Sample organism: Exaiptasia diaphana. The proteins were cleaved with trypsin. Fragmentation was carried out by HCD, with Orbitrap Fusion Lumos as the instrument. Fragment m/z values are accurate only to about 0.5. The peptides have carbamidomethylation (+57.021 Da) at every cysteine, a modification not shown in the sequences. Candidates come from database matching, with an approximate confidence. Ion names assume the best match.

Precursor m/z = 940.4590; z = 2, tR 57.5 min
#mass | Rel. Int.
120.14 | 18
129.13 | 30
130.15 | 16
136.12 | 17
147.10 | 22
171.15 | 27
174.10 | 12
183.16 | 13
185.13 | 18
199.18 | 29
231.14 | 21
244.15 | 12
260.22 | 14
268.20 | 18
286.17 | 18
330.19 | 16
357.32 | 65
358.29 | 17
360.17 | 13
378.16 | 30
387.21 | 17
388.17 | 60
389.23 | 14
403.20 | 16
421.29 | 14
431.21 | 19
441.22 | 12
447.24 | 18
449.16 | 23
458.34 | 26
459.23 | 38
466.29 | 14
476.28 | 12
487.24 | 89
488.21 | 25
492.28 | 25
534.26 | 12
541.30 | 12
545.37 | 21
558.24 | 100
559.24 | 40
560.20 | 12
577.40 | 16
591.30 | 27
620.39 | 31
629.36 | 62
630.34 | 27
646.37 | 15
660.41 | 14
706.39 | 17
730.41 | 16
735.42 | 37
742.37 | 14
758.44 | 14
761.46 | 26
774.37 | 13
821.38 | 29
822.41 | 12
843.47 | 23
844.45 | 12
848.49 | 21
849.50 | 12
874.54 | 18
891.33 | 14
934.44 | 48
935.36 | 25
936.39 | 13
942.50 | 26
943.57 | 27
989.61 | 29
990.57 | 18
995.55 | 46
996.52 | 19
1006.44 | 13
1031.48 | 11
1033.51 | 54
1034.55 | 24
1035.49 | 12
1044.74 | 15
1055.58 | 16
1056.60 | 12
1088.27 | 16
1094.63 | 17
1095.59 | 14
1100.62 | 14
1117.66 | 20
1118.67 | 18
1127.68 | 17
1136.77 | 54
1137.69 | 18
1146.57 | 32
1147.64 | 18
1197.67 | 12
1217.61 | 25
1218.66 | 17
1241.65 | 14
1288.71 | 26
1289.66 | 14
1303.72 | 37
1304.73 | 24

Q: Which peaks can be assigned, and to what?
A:
147.10: y1 +K
260.22: y2 +L
357.32: y3 +P
458.34: y4 +T
545.37: y5 +S
660.41: y6 +D
761.46: y7 +T
874.54: y8 +I
989.61: y9 +D
1117.66: y10 +Q
1303.72: y11 +W
199.18: b2 +TP
286.17: b3 +S
449.16: b4 +Y
577.40: b5 +Q
891.33: b7 +WQ
1006.44: b8 +D
129.13: y1-H2O
1100.62: y10-NH3
268.20: b3-H2O
431.21: b4-H2O
171.15: a2
421.29: a4
735.42: a6
136.12: Imm-Y
358.29: y3 isotope
990.57: y9 isotope
1118.67: y10 isotope
1304.73: y11 isotope

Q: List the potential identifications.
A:
#1 TPSYQWQDITDSTPLK 0.99